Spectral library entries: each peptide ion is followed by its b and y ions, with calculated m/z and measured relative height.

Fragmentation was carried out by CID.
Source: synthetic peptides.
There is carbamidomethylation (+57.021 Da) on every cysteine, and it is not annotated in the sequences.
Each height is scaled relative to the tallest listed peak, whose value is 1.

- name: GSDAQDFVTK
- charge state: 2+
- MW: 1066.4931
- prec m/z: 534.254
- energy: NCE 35
248.160/0.309 [y2]
260.088/0.153 [b3]
305.166/0.001 [y5++]
331.125/0.356 [b4]
347.229/0.198 [y3]
369.195/0.029 [y6++]
404.714/0.017 [y7++]
459.183/0.260 [b5]
462.227/0.419 [y8++]
494.297/0.240 [y4]
505.743/0.050 [y9++]
574.210/0.124 [b6]
609.324/0.757 [y5]
721.279/0.164 [b7]
737.383/1.000 [y6]
808.420/0.412 [y7]
820.347/0.374 [b8]
921.395/0.226 [b9]
923.447/0.373 [y8]
END

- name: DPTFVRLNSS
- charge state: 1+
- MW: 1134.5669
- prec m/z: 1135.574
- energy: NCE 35
420.209/0.001 [y4]
461.203/0.001 [b4]
560.271/0.002 [b5]
576.310/0.002 [y5]
675.378/0.002 [y6]
716.373/0.003 [b6]
822.447/0.003 [y7]
829.457/0.002 [b7]
923.495/0.020 [y8]
943.500/0.003 [b8]
1020.547/1.000 [y9]
1030.532/0.015 [b9]
END

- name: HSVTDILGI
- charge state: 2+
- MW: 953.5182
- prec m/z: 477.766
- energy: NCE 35
189.123/0.396 [y2]
213.111/0.001 [b4++]
225.098/0.002 [b2]
302.207/0.177 [y3]
324.167/0.005 [b3]
327.166/0.011 [b6++]
383.708/0.209 [b7++]
412.219/0.528 [b8++]
415.292/0.015 [y4]
425.214/0.011 [b4]
530.318/0.009 [y5]
540.241/0.025 [b5]
631.366/0.003 [y6]
653.325/0.342 [b6]
730.435/0.001 [y7]
766.409/1.000 [b7]
817.467/0.001 [y8]
823.431/0.425 [b8]
END

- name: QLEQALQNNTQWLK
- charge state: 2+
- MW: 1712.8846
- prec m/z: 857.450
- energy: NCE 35
242.150/0.006 [b2]
260.197/0.071 [y2]
371.193/0.096 [b3]
446.276/0.383 [y3]
452.238/0.004 [y7++]
499.251/0.058 [b4]
516.267/0.006 [y8++]
570.288/0.116 [b5]
572.809/0.007 [y9++]
574.335/0.174 [y4]
608.328/0.012 [y10++]
672.357/0.102 [y11++]
675.382/0.185 [y5]
683.372/0.255 [b6]
736.878/0.139 [y12++]
789.425/0.264 [y6]
793.420/0.070 [y13++]
811.431/0.189 [b7]
903.468/0.837 [y7]
925.474/0.075 [b8]
1031.527/1.000 [y8]
1039.517/0.047 [b9]
1140.564/0.069 [b10]
1144.611/0.685 [y9]
1215.648/0.384 [y10]
1268.623/0.216 [b11]
1343.707/0.182 [y11]
1454.702/0.137 [b12]
1472.749/0.138 [y12]
1567.786/0.136 [b13]
1585.833/0.005 [y13]
END

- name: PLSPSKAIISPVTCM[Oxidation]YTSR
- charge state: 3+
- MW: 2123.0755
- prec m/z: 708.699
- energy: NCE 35
211.144/0.025 [b2]
262.151/0.039 [y2]
298.176/0.090 [b3]
337.152/0.003 [y5++]
341.200/0.009 [b7++]
363.199/0.040 [y3]
395.229/0.007 [b4]
397.742/0.009 [b8++]
417.168/0.039 [y6++]
454.284/0.038 [b9++]
467.691/0.158 [y7++]
482.261/0.023 [b5]
497.800/0.082 [b10++]
517.226/0.010 [y8++]
526.262/0.086 [y4]
546.327/0.075 [b11++]
565.752/1.000 [y9++]
595.861/0.152 [b12++]
609.268/0.350 [y10++]
610.356/0.121 [b6]
646.385/0.118 [b13++]
665.810/0.066 [y11++]
673.297/0.108 [y5]
681.393/0.100 [b7]
722.352/0.008 [y12++]
726.400/0.014 [b14++]
757.871/0.018 [y13++]
794.477/0.067 [b8]
799.918/0.062 [b15++]
821.918/0.021 [y14++]
833.328/0.176 [y6]
865.434/0.030 [y15++]
881.449/0.090 [b16++]
907.561/0.199 [b9]
913.961/0.286 [y16++]
931.973/0.096 [b17++]
934.376/0.393 [y7]
975.489/0.039 [b18++]
994.593/0.344 [b10]
1014.019/0.073 [y18++]
1033.444/0.058 [y8]
1091.646/0.001 [b11]
1130.497/0.254 [y9]
1190.714/0.064 [b12]
1217.529/0.106 [y10]
1291.762/0.013 [b13]
1330.613/0.019 [y11]
1443.697/0.002 [y12]
1451.793/0.002 [b14]
1514.734/0.001 [y13]
END

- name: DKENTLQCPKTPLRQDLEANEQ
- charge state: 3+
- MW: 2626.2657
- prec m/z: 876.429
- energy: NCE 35
244.111/0.002 [b4++]
244.129/0.002 [b2]
276.119/0.024 [y2]
351.177/0.007 [b6++]
373.172/0.082 [b3]
390.162/0.038 [y3]
415.206/0.003 [b7++]
461.199/0.039 [y4]
487.215/0.036 [b4]
495.221/0.002 [b8++]
588.262/0.027 [b5]
590.242/0.022 [y5]
656.828/0.022 [y11++]
658.319/0.091 [b11++]
701.346/0.074 [b6]
703.326/0.109 [y6]
707.352/0.031 [y12++]
763.388/0.031 [b13++]
771.400/0.024 [y13++]
818.353/0.447 [y7]
819.926/0.201 [y14++]
829.405/0.143 [b7]
841.438/0.177 [b14++]
899.941/0.133 [y15++]
946.411/0.056 [y8]
962.981/0.458 [b16++]
963.971/0.199 [y16++]
989.436/0.122 [b8]
1020.513/0.118 [y17++]
1071.036/0.176 [y18++]
1084.044/0.539 [b18++]
1086.488/0.065 [b9]
1102.512/0.075 [y9]
1119.563/0.544 [b19++]
1128.058/0.423 [y19++]
1176.584/0.661 [b20++]
1192.579/0.504 [y20++]
1214.583/0.043 [b10]
1215.596/0.039 [y10]
1241.106/1.000 [b21++]
1256.627/0.001 [y21++]
1312.649/0.131 [y11]
1315.631/0.013 [b11]
1412.684/0.007 [b12]
1413.697/0.033 [y12]
1525.768/0.002 [b13]
1638.845/0.002 [y14]
1681.869/0.004 [b14]
END

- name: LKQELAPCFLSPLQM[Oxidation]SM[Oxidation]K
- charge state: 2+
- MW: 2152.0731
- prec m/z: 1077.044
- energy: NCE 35
370.245/0.012 [b3]
381.180/0.011 [y3]
499.287/0.027 [b4]
528.216/0.030 [y4]
544.284/0.003 [b9++]
612.372/0.075 [b5]
644.342/0.001 [b11++]
656.274/0.031 [y5]
683.409/0.443 [b6]
687.317/0.003 [y11++]
735.843/0.035 [y12++]
749.410/0.003 [b13++]
769.358/0.009 [y6]
771.362/0.008 [y13++]
780.461/0.014 [b7]
813.440/0.005 [b14++]
827.904/0.003 [y14++]
866.411/0.204 [y7]
886.957/0.005 [b15++]
892.425/0.010 [y15++]
930.473/0.012 [b16++]
940.492/0.041 [b8]
953.443/0.222 [y8]
956.454/0.059 [y16++]
1003.991/0.047 [b17++]
1020.502/0.016 [y17++]
1066.527/0.052 [y9]
1087.560/0.046 [b9]
1200.645/0.234 [b10]
1213.596/0.044 [y10]
1287.677/0.178 [b11]
1373.626/0.022 [y11]
1384.729/0.008 [b12]
1470.679/1.000 [y12]
1497.813/0.046 [b13]
1541.716/0.220 [y13]
1625.872/0.039 [b14]
1654.800/0.062 [y14]
1772.907/0.023 [b15]
1783.843/0.026 [y15]
1859.939/0.004 [b16]
1911.901/0.005 [y16]
END

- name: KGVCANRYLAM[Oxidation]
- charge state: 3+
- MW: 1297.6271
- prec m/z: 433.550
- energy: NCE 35
143.100/0.001 [b3++]
166.053/0.170 [y1]
186.124/0.002 [b2]
223.115/0.005 [b4++]
237.090/0.160 [y2]
258.634/0.005 [b5++]
285.192/0.003 [b3]
315.655/0.005 [b6++]
335.173/0.004 [y5++]
350.174/0.015 [y3]
392.195/0.010 [y6++]
393.706/0.046 [b7++]
427.713/0.046 [y7++]
445.223/0.012 [b4]
475.237/0.036 [b8++]
507.728/0.005 [y8++]
513.238/0.017 [y4]
516.260/0.011 [b5]
531.779/0.757 [b9++]
567.298/1.000 [b10++]
585.773/0.019 [y10++]
630.303/0.002 [b6]
669.339/0.011 [y5]
783.382/0.006 [y6]
786.404/0.001 [b7]
854.419/0.001 [y7]
END

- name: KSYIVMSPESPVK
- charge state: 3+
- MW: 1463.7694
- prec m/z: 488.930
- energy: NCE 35
147.113/0.020 [y1]
172.121/0.002 [y3++]
190.102/0.001 [b3++]
215.637/0.004 [y4++]
216.134/0.015 [b2]
246.181/0.005 [y2]
246.644/0.005 [b4++]
280.158/0.001 [y5++]
296.179/0.071 [b5++]
328.684/0.790 [y6++]
343.234/0.022 [y3]
361.699/0.204 [b6++]
372.200/0.591 [y7++]
379.198/0.009 [b3]
405.215/0.624 [b7++]
430.266/0.068 [y4]
437.721/0.322 [y8++]
453.741/0.019 [b8++]
492.282/0.067 [b4]
518.263/0.031 [b9++]
543.797/0.010 [y10++]
559.309/0.055 [y5]
561.779/0.016 [b10++]
591.350/0.733 [b5]
610.305/0.004 [b11++]
625.328/0.005 [y11++]
656.361/1.000 [y6]
659.839/0.262 [b12++]
668.844/0.021 [y12++]
722.391/0.458 [b6]
743.393/0.443 [y7]
809.423/0.264 [b7]
874.434/0.129 [y8]
1035.518/0.001 [b9]
1086.586/0.001 [y10]
END

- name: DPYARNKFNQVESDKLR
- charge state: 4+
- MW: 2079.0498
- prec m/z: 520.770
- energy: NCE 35
175.119/0.089 [y1]
177.780/0.007 [y4+++]
206.790/0.010 [y5+++]
208.653/0.057 [y3++]
213.087/0.047 [b2]
266.166/0.029 [y4++]
288.203/0.151 [y2]
302.148/0.012 [b5++]
309.682/0.277 [y5++]
359.169/0.056 [b6++]
363.528/0.013 [y9+++]
369.517/0.036 [b9+++]
374.203/0.060 [y6++]
376.150/0.064 [b3]
412.204/0.064 [b10+++]
412.551/0.064 [y10+++]
416.298/0.257 [y3]
423.217/0.099 [b7++]
447.187/0.143 [b4]
455.249/0.047 [y11+++]
487.767/1.000 [y8++]
488.241/1.000 [b12+++]
493.263/0.198 [y12+++]
496.751/0.226 [b8++]
517.251/0.010 [b13+++]
544.788/0.222 [y9++]
545.297/0.222 [y13+++]
553.773/0.023 [b9++]
555.594/0.076 [b14+++]
568.976/0.397 [y14+++]
598.292/0.036 [b15+++]
603.289/0.037 [b5]
617.802/0.590 [b10++]
618.323/0.590 [y10++]
618.357/0.590 [y5]
623.331/0.749 [y15+++]
655.682/0.117 [y16+++]
667.336/0.087 [b11++]
731.857/0.142 [b12++]
739.392/0.168 [y12++]
747.400/0.124 [y6]
775.373/0.108 [b13++]
817.442/0.004 [y13++]
832.887/0.043 [b14++]
845.426/0.042 [b7]
846.468/0.024 [y7]
896.934/0.005 [b15++]
934.492/0.004 [y15++]
953.476/0.003 [b16++]
974.527/0.003 [y8]
992.495/0.004 [b8]
1088.569/0.005 [y9]
1235.638/0.004 [y10]
END

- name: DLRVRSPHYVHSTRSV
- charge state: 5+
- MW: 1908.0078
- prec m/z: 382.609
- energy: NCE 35
118.086/0.011 [y1]
181.113/0.001 [y3++]
193.113/0.006 [b3++]
205.118/0.011 [y2]
229.118/0.009 [b2]
229.458/0.009 [y6+++]
231.637/0.008 [y4++]
242.648/0.006 [b4++]
243.145/0.011 [b6+++]
262.480/0.011 [y7+++]
275.153/0.141 [y5++]
275.496/0.141 [b7+++]
316.835/0.094 [y8+++]
320.698/0.019 [b5++]
321.182/1.000 [b8+++]
343.683/0.232 [y6++]
361.219/0.191 [y3]
364.214/0.115 [b6++]
375.537/0.987 [b9+++]
385.219/0.007 [b3]
393.217/0.071 [y7++]
408.560/0.038 [b10+++]
412.741/0.141 [b7++]
423.883/0.045 [y11+++]
454.246/0.343 [b11+++]
462.267/0.117 [y4]
474.749/0.606 [y8++]
475.916/0.089 [y12+++]
481.270/0.255 [b8++]
483.257/0.015 [b12+++]
484.288/0.039 [b4]
543.278/0.023 [y9++]
549.299/0.188 [y5]
562.802/0.113 [b9++]
598.668/0.053 [y15+++]
612.336/0.255 [b10++]
635.320/0.002 [y11++]
640.389/0.002 [b5]
686.358/0.028 [y6]
727.421/0.001 [b6]
785.426/0.001 [y7]
824.474/0.001 [b7]
948.490/0.001 [y8]
END

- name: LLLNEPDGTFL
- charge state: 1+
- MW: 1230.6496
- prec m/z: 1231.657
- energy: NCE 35
380.218/0.002 [y3]
437.239/0.022 [y4]
454.302/0.014 [b4]
552.266/0.004 [y5]
583.345/0.032 [b5]
649.319/1.000 [y6]
680.398/0.015 [b6]
778.362/0.068 [y7]
795.425/0.070 [b7]
852.446/0.027 [b8]
892.405/0.117 [y8]
953.494/0.183 [b9]
1005.489/0.140 [y9]
1100.562/0.302 [b10]
1118.573/0.031 [y10]
END

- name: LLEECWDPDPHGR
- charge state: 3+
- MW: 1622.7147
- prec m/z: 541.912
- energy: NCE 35
175.119/0.010 [y1]
185.103/0.025 [y3++]
227.175/0.166 [b2]
232.140/0.031 [y2]
233.630/0.215 [y4++]
291.143/0.009 [y5++]
339.670/0.820 [y6++]
356.218/0.043 [b3]
369.199/0.037 [y3]
397.183/0.084 [y7++]
466.252/0.301 [y4]
485.261/0.044 [b4]
490.223/0.066 [y8++]
570.238/0.102 [y9++]
581.279/0.013 [y5]
634.759/0.204 [y10++]
645.291/0.041 [b5]
678.332/0.160 [y6]
696.798/0.006 [b11++]
699.281/1.000 [y11++]
725.309/0.001 [b12++]
755.823/0.148 [y12++]
793.359/0.021 [y7]
831.371/0.020 [b6]
946.398/0.372 [b7]
979.438/0.009 [y8]
1043.450/0.001 [b8]
1139.469/0.004 [y9]
1158.477/0.073 [b9]
1268.511/0.001 [y10]
END